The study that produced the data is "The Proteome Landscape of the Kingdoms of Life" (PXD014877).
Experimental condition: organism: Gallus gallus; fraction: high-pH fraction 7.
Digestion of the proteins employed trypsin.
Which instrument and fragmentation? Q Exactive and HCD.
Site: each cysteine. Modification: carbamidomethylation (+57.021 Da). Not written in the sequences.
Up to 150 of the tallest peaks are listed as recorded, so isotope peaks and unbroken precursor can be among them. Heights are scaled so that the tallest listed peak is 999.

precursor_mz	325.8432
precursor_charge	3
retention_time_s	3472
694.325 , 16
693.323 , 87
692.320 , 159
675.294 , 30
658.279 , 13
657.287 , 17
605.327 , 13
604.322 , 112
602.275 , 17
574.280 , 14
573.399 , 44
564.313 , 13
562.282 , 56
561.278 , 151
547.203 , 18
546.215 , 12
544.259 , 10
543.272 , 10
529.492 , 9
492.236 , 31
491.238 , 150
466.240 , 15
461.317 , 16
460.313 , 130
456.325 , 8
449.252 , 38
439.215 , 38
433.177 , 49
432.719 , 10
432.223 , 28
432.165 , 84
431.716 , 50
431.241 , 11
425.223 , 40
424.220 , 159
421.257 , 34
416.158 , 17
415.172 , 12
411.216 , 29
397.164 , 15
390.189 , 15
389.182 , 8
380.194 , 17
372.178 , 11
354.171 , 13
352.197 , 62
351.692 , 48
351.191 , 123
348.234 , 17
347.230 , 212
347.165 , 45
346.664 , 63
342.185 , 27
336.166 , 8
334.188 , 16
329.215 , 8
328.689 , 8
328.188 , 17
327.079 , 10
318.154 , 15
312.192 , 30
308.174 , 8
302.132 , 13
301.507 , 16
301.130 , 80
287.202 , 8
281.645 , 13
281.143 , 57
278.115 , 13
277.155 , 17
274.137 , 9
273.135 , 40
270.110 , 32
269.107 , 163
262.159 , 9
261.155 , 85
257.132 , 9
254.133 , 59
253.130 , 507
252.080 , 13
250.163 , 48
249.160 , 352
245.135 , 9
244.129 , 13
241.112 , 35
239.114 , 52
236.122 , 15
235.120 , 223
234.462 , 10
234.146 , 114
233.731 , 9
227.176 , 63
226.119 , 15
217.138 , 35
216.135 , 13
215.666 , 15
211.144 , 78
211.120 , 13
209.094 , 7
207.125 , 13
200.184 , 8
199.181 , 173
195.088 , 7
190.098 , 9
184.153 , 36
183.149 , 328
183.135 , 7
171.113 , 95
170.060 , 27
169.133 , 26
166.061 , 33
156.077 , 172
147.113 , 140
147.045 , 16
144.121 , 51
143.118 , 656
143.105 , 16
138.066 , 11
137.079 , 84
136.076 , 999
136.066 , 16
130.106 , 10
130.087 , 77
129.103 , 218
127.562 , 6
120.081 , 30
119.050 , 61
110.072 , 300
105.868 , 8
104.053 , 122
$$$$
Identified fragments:
147.113,y1+ +K
261.155,y2+ +N
424.220,y3+ +Y
561.278,y4+ +H
281.143,y4++
692.320,y5+ +M
346.664,y5++
431.716,y7++ +GI
171.113,b2+ +LG
129.103,y1-H2O+
130.087,y1-NH3+
244.129,y2-NH3+
543.272,y4-H2O+
675.294,y5-NH3+
143.118,a2+
241.112,int MH-CO
269.107,int MH
273.135,int HY-CO
278.115,int YN
301.130,int HY
415.172,int HYN
439.215,int GIMH
546.215,int MHYN
104.053,immonium M
110.072,immonium H
136.076,immonium Y
130.106,y1-H2O+ isotope
137.079,immonium Y isotope
144.121,a2+ isotope
262.159,y2+ isotope
270.110,int MH isotope
274.137,int HY-CO isotope
281.645,y4++ isotope
302.132,int HY isotope
347.165,y5++ isotope
425.223,y3+ isotope
562.282,y4+ isotope
693.323,y5+ isotope
694.325,y5+ 2nd isotope
Putative IDs: {"LGIMHYNK": 0.90}
Mods: none
Theoretical neutral mass: 974.5008 Da
Matched intensity: 50%
Precursor neutral mass: 974.508 Da
Stretches of unproven order: none